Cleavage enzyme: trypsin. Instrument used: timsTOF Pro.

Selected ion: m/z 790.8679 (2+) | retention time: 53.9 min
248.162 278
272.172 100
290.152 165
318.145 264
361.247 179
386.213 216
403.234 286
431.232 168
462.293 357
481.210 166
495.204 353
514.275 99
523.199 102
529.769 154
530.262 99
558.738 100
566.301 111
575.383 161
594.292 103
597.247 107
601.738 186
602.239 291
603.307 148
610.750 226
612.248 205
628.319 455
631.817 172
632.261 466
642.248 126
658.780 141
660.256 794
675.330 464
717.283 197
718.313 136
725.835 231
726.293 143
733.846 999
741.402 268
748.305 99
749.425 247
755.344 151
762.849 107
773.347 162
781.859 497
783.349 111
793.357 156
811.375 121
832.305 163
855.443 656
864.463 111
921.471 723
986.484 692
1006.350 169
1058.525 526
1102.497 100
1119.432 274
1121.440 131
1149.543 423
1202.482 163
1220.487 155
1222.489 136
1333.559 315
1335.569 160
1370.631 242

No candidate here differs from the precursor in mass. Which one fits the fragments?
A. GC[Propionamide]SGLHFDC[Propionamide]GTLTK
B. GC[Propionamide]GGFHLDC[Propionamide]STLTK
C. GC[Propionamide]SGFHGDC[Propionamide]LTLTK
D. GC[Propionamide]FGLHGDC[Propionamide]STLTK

Answer: C

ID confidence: firm
Peak identities:
660.256 b6
921.471 y8
1058.525 y9
781.859 precursor-18^2
632.261 a6
675.330 y12^2
462.293 y4
495.204 a5
1333.559 b12
248.162 y2
1119.432 b10
749.425 y6
610.750 b11^2
717.283 b7
601.738 b11-18^2
361.247 y3
631.817 y11^2
1006.350 b9
1202.482 b11-18
832.305 b8
575.383 y5
1220.487 b11
529.769 y9^2
603.307 y10^2
642.248 b6-18
864.463 y7
594.292 y10-18^2
523.199 b5